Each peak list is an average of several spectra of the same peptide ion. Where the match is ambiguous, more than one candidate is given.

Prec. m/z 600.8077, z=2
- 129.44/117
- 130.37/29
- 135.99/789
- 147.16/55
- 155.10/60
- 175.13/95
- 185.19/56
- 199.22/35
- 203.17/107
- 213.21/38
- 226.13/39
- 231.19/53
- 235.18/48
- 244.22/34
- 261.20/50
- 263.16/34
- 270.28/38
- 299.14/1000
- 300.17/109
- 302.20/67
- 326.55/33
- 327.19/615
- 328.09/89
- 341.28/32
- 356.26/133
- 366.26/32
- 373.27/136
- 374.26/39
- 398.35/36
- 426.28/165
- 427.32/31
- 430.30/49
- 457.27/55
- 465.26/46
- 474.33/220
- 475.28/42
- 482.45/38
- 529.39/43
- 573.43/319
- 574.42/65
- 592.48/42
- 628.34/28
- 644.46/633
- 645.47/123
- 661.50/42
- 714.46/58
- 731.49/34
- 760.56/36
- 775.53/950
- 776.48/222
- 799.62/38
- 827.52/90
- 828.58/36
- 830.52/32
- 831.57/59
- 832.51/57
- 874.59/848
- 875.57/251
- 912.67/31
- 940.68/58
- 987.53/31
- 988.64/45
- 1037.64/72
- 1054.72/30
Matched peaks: 175.13 is y(1) +R, 373.27 is y(3) +PT, 474.33 is y(4) +T, 573.43 is y(5) +V, 644.46 is y(6) +A, 775.53 is y(7) +M, 874.59 is y(8) +V, 1037.64 is y(9) +Y, 327.19 is b(2) +YY, 426.28 is b(3) +V, 628.34 is b(5) +MA, 356.26 is y(3)-NH3, 457.27 is y(4)-NH3, 299.14 is a(2), 398.35 is a(3), 529.39 is a(4), 374.26 is y(3) 13C, 427.32 is b(3) 13C, 475.28 is y(4) 13C, 574.42 is y(5) 13C, 645.47 is y(6) 13C, 776.48 is y(7) 13C, 875.57 is y(8) 13C
Call: YYVMAVTPTR, probability 0.99
Mods: none | Cleavages seen: 8 of 9 | Residues whose order the peaks leave open: P8-T9

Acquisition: The sample was taken from Zea mays. The technique used to fragment the peptides was HCD. Expect fragment mass errors of up to 0.5 m/z.